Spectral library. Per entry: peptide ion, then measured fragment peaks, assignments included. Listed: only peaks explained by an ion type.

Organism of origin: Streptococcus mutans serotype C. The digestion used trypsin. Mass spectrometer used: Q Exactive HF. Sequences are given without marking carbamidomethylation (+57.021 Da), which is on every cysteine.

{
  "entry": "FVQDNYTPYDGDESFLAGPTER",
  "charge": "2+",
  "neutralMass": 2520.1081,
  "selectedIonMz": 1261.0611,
  "mz_values": [175.12,219.15,244.09,247.15,502.26,559.28,630.32,743.40,977.51,1106.54,1278.60,1393.62,1635.74,1653.74,1737.77,1754.80],
  "intensity_values": [4,4,3,4,5,25,16,10,5,15,32,9,4,100,4,21],
  "label": ["y1","a2","int. QD","b2","y4","y5","y6","y7","y9","y10","y12","y13","y15-H2O","y15","y16-NH3","y16"]
}
ID confidence: near certain, 99%

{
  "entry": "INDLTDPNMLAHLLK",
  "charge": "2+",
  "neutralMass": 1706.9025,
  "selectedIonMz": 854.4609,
  "mz_values": [129.10,130.09,147.11,199.18,211.11,227.18,228.13,230.08,326.14,343.16,510.34,581.37,1036.60,1151.62,1252.67],
  "intensity_values": [20,5,9,11,6,8,16,8,6,100,22,15,87,30,38],
  "label": ["y1-H2O","y1-NH3","y1","int. LL-CO","b2-NH3","int. LL","b2","int. ND","b3-NH3","b3","y4","y5","y9","y10","y11"]
}
ID confidence: near certain, 99%